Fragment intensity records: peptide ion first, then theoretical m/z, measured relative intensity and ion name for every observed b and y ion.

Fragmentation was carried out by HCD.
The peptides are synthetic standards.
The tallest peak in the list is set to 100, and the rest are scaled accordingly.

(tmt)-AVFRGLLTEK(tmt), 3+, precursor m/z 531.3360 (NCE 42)
301.207 27 b1
303.687 2 y3++
352.226 15 b4++
360.229 1 y4++
376.276 52 y1
380.737 6 b5++
400.276 42 b2
437.279 5 b6++
493.821 5 b7++
505.318 38 y2
523.332 4 y7++
544.345 6 b8++
547.344 21 b3
596.866 6 y8++
606.366 70 y3
608.866 12 b9++
646.400 10 y9++
703.445 3 b4
719.450 100 y4
760.467 1 b5
832.534 5 y5
873.551 2 b6
889.556 14 y6
1216.725 2 b9

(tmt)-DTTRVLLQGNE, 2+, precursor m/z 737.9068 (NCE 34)
148.060 19 y1
262.103 10 y2
345.197 100 b1
401.735 16 b5++
446.245 13 b2
447.183 10 y4
458.277 32 b6++
514.819 31 b7++
547.292 7 b3
578.848 50 b8++
607.359 22 b9++
664.380 49 b10++
703.394 8 b4
915.546 11 b6
1028.630 8 b7
1029.569 8 y9
1130.616 42 y10
1156.689 8 b8
1213.710 5 b9

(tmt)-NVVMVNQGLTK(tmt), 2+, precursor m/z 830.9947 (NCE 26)
344.213 43 b1
376.276 50 y1
443.282 86 b2
477.323 36 y2
542.350 100 b3
590.407 7 y3
647.429 50 y4
673.390 71 b4
772.459 71 b5
775.488 29 y5
886.502 29 b6
889.530 86 y6
988.599 57 y7
1014.560 29 b7
1071.582 14 b8
1119.639 79 y8
1184.666 21 b9
1218.708 57 y9
1285.714 21 b10
1317.776 21 y10

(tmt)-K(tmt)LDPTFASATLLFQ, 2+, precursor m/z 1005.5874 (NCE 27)
147.076 5 y1
294.145 14 y2
407.229 4 y3
520.313 2 y4
616.376 3 b7++
621.361 2 y5
659.892 3 b8++
695.411 10 b9++
745.935 45 b10++
802.477 67 b11++
815.539 19 b3
859.019 100 b12++
932.553 29 b13++
1160.708 1 b6
1195.636 3 y11
1231.745 3 b7
1318.777 1 b8
1389.814 2 b9
1490.862 2 b10
1603.946 2 b11
1717.030 2 b12

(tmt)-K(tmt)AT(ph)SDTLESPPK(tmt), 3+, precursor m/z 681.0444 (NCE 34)
237.168 6 y2++
285.694 52 y3++
294.218 5 b1++
329.210 5 y4++
329.736 9 b2++
376.276 48 y1
420.243 9 b3++
473.328 60 y2
500.797 5 y7++
521.273 40 b5++
570.381 100 y3
571.797 7 b6++
587.428 4 b1
628.339 8 b7++
657.413 67 y4
692.860 21 b8++
736.376 11 b9++
786.456 26 y5
899.540 10 y6
1000.588 15 y7
1115.615 5 y8
1202.647 10 y9